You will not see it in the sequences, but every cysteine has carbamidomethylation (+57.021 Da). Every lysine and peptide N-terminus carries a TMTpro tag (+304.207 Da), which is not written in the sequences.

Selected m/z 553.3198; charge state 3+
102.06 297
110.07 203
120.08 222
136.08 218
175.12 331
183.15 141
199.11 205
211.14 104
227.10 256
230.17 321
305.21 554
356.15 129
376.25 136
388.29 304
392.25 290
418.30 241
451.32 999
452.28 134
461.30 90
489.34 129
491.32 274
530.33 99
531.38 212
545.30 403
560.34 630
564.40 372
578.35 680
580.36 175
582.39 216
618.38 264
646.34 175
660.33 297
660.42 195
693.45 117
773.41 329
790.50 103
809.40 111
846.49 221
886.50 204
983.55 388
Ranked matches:
- SVSPPLIDLQER (0.99)
Share of listed intensity explained: 43%
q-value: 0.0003
Precursor neutral mass: 1656.938 Da
Fragment assignments:
102.06	imm. E
175.12	y1
305.21	intact tag
392.25	b1
491.32	b2
545.30	y4
560.34	b3-H2O
578.35	b3
660.33	y5
773.41	y6
886.50	y7
983.55	y8

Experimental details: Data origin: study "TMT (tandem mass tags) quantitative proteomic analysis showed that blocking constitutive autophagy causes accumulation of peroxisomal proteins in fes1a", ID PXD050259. Species: Arabidopsis thaliana. Sample conditions: material: seedlings; medium: MS solid medium. For digestion, trypsin was used. Data were collected with HCD fragmentation on Q Exactive HF.